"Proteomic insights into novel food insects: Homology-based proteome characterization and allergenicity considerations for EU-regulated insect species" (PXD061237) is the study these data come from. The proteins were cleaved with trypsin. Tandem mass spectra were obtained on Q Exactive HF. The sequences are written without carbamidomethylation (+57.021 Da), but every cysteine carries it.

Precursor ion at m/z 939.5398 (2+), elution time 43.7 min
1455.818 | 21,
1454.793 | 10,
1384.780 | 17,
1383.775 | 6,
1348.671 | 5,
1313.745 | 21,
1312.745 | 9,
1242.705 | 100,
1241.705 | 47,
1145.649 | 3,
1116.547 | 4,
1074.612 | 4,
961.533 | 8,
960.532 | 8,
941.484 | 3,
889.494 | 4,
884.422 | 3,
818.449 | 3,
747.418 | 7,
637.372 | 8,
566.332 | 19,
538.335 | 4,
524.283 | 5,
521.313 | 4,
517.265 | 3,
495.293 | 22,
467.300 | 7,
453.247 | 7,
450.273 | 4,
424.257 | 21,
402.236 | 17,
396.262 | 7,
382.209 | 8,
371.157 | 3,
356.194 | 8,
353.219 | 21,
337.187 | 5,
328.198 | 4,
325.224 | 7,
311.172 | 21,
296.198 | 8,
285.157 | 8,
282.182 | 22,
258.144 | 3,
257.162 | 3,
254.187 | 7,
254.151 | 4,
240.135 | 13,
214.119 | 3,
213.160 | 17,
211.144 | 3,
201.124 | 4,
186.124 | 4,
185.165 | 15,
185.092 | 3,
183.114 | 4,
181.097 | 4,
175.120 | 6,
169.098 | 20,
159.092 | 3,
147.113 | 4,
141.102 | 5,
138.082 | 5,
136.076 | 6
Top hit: AAPAIAAAPALAYGARAIAAP
How sure: 0.90
PTMs: none
Precursor mass error: +6.8 ppm
Share of listed intensity explained: 42%
Cleavages seen: 9 of 20
Measured neutral mass: 1877.065 Da
Cleavage: one end was not made by the enzyme
Stretches of unproven order: A1-P3, P9-L11, Y13-I18, A19-P21
Peaks accounted for:
1455.818 | 21 <unassigned>,
1454.793 | 10 <unassigned>,
1384.780 | 17 <unassigned>,
1383.775 | 6 <y(15)>,
1348.671 | 5 <unassigned>,
1313.745 | 21 <unassigned>,
1312.745 | 9 <y(14)>,
1242.705 | 100 <unassigned>,
1241.705 | 47 <y(13)>,
1145.649 | 3 <unassigned>,
1116.547 | 4 <unassigned>,
1074.612 | 4 <unassigned>,
961.533 | 8 <y(10) iso1>,
960.532 | 8 <y(10)>,
941.484 | 3 <unassigned>,
889.494 | 4 <y(9)>,
884.422 | 3 <unassigned>,
818.449 | 3 <unassigned>,
747.418 | 7 <unassigned>,
637.372 | 8 <b(8)>,
566.332 | 19 <b(7)>,
538.335 | 4 <a(7)>,
524.283 | 5 <unassigned>,
521.313 | 4 <unassigned>,
517.265 | 3 <unassigned>,
495.293 | 22 <b(6)>,
467.300 | 7 <a(6)>,
453.247 | 7 <unassigned>,
450.273 | 4 <unassigned>,
424.257 | 21 <b(5)>,
402.236 | 17 <unassigned>,
396.262 | 7 <a(5)>,
382.209 | 8 <unassigned>,
371.157 | 3 <unassigned>,
356.194 | 8 <unassigned>,
353.219 | 21 <y(4)-H2O>,
337.187 | 5 <unassigned>,
328.198 | 4 <unassigned>,
325.224 | 7 <unassigned>,
311.172 | 21 <b(4)>,
296.198 | 8 <unassigned>,
285.157 | 8 <unassigned>,
282.182 | 22 <internal PAI>,
258.144 | 3 <y(3)>,
257.162 | 3 <unassigned>,
254.187 | 7 <unassigned>,
254.151 | 4 <unassigned>,
240.135 | 13 <b(3)>,
214.119 | 3 <internal AAA>,
213.160 | 17 <unassigned>,
211.144 | 3 <unassigned>,
201.124 | 4 <unassigned>,
186.124 | 4 <unassigned>,
185.165 | 15 <unassigned>,
185.092 | 3 <unassigned>,
183.114 | 4 <unassigned>,
181.097 | 4 <unassigned>,
175.120 | 6 <unassigned>,
169.098 | 20 <y(2)-H2O>,
159.092 | 3 <unassigned>,
147.113 | 4 <unassigned>,
141.102 | 5 <unassigned>,
138.082 | 5 <unassigned>,
136.076 | 6 <Y immonium>